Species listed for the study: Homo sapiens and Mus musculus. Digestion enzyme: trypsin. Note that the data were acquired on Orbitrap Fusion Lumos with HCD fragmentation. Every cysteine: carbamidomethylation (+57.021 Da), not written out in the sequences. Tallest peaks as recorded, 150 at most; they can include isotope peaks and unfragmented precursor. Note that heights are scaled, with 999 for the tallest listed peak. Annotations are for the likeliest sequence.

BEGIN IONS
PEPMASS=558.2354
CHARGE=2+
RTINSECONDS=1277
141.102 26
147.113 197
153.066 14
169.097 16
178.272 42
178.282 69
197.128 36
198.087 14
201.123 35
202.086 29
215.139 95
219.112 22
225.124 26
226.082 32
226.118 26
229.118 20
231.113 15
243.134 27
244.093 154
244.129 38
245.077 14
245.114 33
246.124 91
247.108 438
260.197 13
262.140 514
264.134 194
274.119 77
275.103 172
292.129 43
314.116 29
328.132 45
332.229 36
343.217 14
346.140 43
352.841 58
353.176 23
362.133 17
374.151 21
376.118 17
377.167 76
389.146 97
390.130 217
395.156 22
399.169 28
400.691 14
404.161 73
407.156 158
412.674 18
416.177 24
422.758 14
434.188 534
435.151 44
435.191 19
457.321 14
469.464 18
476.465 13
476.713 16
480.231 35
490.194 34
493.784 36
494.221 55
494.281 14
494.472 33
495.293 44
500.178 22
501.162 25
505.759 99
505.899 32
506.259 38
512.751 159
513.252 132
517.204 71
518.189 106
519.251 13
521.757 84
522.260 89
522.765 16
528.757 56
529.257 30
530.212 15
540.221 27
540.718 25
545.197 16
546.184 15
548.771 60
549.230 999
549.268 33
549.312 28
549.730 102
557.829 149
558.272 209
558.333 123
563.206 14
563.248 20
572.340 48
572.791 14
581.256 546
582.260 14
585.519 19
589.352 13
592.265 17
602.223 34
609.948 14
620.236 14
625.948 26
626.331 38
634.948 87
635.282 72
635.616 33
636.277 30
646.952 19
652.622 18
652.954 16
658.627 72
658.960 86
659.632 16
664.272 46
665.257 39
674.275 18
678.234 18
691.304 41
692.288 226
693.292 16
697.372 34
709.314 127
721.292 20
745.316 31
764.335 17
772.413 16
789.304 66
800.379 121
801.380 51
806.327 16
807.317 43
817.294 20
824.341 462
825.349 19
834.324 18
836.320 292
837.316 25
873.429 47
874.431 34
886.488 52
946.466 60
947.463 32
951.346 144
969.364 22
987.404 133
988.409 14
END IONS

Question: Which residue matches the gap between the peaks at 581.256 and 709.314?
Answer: For a gap of 128.058, the match is glutamine (Q), with residue mass 128.059.

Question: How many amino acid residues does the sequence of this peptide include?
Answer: 9 residues.

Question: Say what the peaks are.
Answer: 147.113 is y1 +K; 262.140 is y2 +D; 377.167 is y3 +D; 434.188 is y4 +G; 581.256 is y5 +F; 709.314 is y6 +Q; 824.341 is y7 +D; 412.674 is y7^2; 987.404 is y8 +Y; 292.129 is b2 +QY; 407.156 is b3 +D; 969.364 is b8; 244.129 is y2-H2O; 245.114 is y2-NH3; 416.177 is y4-H2O; 563.248 is y5-H2O; 691.304 is y6-H2O; 692.288 is y6-NH3; 806.327 is y7-H2O; 807.317 is y7-NH3; 404.161 is y7-NH3^2; 274.119 is b2-H2O; 275.103 is b2-NH3; 389.146 is b3-H2O; 390.130 is b3-NH3; 517.204 is b4-H2O; 518.189 is b4-NH3; 664.272 is b5-H2O; 665.257 is b5-NH3; 721.292 is b6-H2O; 836.320 is b7-H2O; 951.346 is b8-H2O; 264.134 is a2; 549.230 is precursor-H2O^2; 244.093 is int(DQ); 435.151 is int(FGDD); 435.191 is y4 isotope; 549.730 is precursor-H2O^2 isotope; 582.260 is y5 isotope; 693.292 is y6-NH3 isotope; 825.349 is y7 isotope; 837.316 is b7-H2O isotope; 988.409 is y8 isotope

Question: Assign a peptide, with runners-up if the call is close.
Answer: QYDQFGDDK
Probability: 0.99

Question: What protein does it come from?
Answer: DnaJ homolog subfamily B member 12 (DNAJB12, Q9NXW2, Homo sapiens), residues 169 to 177; it is shared, with other genes numbering 1.

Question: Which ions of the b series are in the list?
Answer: b2, b3 and b8.

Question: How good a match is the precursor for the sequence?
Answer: The expected m/z is 558.2356, making the error -0.4 ppm.